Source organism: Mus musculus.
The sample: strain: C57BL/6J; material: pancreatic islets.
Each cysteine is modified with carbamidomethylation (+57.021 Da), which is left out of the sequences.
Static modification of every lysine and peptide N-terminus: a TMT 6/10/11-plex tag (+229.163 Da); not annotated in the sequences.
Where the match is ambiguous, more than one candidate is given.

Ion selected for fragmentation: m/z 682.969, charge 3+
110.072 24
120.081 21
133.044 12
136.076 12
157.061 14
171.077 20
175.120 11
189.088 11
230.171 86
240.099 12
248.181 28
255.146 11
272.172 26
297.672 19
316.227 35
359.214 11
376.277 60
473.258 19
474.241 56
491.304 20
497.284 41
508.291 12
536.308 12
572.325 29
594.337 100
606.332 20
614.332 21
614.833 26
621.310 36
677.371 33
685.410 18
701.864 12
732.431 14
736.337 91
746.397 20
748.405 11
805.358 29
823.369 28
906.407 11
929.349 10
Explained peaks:
  120.08 immonium F
  171.08 int. ST-H2O
  175.12 y_1
  189.09 int. ST
  230.17 tag ion
  255.15 y_2-NH3
  272.17 y_2
  297.67 y_5 2+
  359.21 b_1
  474.24 b_2
  497.28 y_4
  594.34 y_5
  621.31 b_3
  677.37 y_6-H3PO4
  736.34 b_4
  805.36 b_5-H2O
  823.37 b_5
  906.41 b_6-H2O
Candidates:
1) EDFDSTSSSST(+79.97)PPQPR (prob. 75%)
2) EDFDSTSSSS(+79.97)TPPQPR (prob. 5%)
3) EDFDSTSSS(+79.97)STPPQPR (prob. 5%)
Protein: Cullin-4B (Cul4b, A2A432)
Position in protein: 130-145
Taxon: Mus musculus
Precursor neutral mass: 2045.885 Da